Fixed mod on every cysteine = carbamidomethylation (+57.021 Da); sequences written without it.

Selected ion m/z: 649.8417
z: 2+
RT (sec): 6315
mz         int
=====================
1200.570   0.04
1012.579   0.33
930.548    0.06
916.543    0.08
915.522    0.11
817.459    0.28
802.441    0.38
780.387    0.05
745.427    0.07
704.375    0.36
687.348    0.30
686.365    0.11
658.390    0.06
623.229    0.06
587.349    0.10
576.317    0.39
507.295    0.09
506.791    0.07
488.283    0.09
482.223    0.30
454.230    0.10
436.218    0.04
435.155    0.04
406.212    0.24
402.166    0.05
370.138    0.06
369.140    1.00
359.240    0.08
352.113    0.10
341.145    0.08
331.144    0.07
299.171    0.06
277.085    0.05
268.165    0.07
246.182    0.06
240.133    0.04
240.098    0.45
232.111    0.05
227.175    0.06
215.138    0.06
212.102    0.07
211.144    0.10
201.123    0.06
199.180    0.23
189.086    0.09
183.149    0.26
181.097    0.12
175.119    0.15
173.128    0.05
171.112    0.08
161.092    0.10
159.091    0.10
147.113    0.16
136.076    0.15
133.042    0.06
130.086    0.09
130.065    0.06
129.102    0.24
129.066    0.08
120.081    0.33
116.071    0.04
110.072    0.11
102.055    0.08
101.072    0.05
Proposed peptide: (pyro)-QQELIQGICVK (0.99)
Modified residues: cyclisation to pyroglutamate on the N-terminus | Formula: C56H95N15O18S | Mass error: -0.9 ppm | Intensity explained: 56% | Bonds covered: 9 of 10 | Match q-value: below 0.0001 | Protein match: Sideroflexin-2 (Sfxn2, Q925N2) | Protein positions: 197-207
Annotation: {"101.07": "Q immonium", "102.06": "E immonium", "129.10": "y1-H2O", "130.09": "y1-NH3", "133.04": "C(cam) immonium", "147.11": "y1", "171.11": "int. GI", "199.18": "int. LI-CO", "212.10": "a2", "227.18": "int. LI", "240.10": "b2", "246.18": "y2", "299.17": "int. IQG", "331.14": "int. GIC", "341.15": "a3", "352.11": "b3-NH3", "369.14": "b3", "406.21": "y3", "454.23": "a4", "482.22": "b4", "576.32": "y5", "687.35": "y6-NH3", "704.38": "y6", "780.39": "b7", "817.46": "y7", "930.55": "y8"}

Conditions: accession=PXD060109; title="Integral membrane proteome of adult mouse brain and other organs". Species of origin: Mus musculus. Experimental condition: genotype: wild type; material: lung; extract: integral membrane fraction (carbonate-extracted); time: adult. The proteins had been digested by trypsin.